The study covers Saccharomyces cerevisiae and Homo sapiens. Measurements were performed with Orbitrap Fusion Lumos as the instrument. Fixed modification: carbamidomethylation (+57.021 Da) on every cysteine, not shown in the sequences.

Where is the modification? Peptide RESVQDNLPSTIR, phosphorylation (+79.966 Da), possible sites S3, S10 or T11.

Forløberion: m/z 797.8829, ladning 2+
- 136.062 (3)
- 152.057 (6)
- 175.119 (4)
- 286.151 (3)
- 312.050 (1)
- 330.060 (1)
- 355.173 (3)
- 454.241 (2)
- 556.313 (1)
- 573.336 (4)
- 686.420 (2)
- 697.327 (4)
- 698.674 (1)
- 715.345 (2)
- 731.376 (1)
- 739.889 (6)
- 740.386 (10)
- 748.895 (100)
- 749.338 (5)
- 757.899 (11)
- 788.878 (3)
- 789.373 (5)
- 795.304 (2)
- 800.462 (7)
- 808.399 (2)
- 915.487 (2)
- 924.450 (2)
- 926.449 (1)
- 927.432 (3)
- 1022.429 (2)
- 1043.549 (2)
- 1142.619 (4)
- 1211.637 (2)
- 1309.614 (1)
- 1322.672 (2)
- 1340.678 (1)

Ion(s) y(5) at 573.336, y(7) at 800.462 and y(10) at 1142.619: match for S3, no match for S10. With the modification on S3 there is a fit to y(5) at 573.336, y(7) at 800.462 and y(10) at 1142.619; with it on T11 there is not. The modification resides on S3; written in full, RES(ph)VQDNLPSTIR.

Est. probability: 99%
Fragment ions: y(1) = 175.12, y(5) = 573.34, y(6) = 686.42, y(7) = 800.46, y(8) = 915.49, y(9) = 1043.55, y(10) = 1142.62, y(11) = 1309.61, b(2) = 286.15, b(6) = 795.30, b(8) = 1022.43, y(5)-NH3 = 556.31, y(11)-H3PO4 = 1211.64, y(12)-H3PO4 = 1340.68, b(3)-H3PO4 = 355.17, b(4)-H3PO4 = 454.24, b(6)-H3PO4 = 697.33, b(8)-H3PO4 = 924.45, b(12)-H3PO4 = 1322.67, precursor-H3PO4^2 = 748.90, precursor-H2O^2 = 788.88, precursor-NH3^2 = 789.37